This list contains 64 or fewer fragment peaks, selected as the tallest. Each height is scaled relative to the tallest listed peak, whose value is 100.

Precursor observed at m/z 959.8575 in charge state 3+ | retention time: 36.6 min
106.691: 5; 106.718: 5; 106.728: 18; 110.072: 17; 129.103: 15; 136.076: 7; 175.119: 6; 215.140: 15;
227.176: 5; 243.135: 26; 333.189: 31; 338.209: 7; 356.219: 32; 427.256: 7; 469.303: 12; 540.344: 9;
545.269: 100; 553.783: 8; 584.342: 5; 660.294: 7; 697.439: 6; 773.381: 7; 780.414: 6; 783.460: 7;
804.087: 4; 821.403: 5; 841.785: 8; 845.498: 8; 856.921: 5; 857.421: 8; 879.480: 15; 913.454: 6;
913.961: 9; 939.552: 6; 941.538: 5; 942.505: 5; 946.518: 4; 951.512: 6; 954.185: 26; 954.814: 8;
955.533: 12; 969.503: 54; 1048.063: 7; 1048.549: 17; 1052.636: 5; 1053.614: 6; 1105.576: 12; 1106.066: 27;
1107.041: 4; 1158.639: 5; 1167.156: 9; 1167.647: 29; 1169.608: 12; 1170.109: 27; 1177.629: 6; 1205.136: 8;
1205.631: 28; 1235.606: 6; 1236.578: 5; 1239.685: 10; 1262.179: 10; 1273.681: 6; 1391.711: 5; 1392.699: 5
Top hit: EILLAKDGVILASYGVEHPVLDPDTGR
Posterior probability: 99%
Modifications: none
Calculated mass: 2876.5284 Da
Share of listed intensity explained: 64%
Bonds covered: 19 of 26
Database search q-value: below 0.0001
Protein: DNA-directed RNA polymerase subunit Rpo11 (rpo11, Q6M0K9)
Order not fixed by the main ion series: E1-I2, G8-V9, S13-Y14, G15-V16, P19-V20, P23-D24, T25-G26
Ion assignments:
110.072	immonium H
136.076	immonium Y
175.119	y1
215.140	a2
227.176	IL internal
243.135	b2
333.189	y3
338.209	b3-H2O
356.219	b3
469.303	b4
540.344	b5
545.269	y5
553.783	y10 2+
660.294	y6
773.381	y7
783.460	b7
821.403	y15 2+
856.921	y16 2+
857.421	y16 2+ M+1
913.454	y17 2+
913.961	y17 2+ M+1
939.552	b9
946.518	b18-NH3 2+
954.185	p-NH3 3+
969.503	y9
1048.063	y20 2+
1052.636	b10
1105.576	y21 2+
1158.639	b22-NH3 2+
1167.156	b22 2+
1169.608	y22 2+
1170.109	y22 2+ M+1
1205.136	y23 2+
1235.606	y11
1391.711	y13

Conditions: The study covers Nitratidesulfovibrio vulgaris str. Hildenborough and Methanococcus maripaludis S2. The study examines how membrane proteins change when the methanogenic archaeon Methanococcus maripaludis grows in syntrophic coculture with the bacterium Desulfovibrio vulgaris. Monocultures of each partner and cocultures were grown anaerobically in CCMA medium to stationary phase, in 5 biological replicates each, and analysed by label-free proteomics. Experimental condition: treatment: monoculture; material: whole cells; medium: CCMA medium, anaerobic, 37 °C; time: stationary phase. For digestion, trypsin was used. Fragment spectra were generated by HCD and measured on Orbitrap Exploris 480.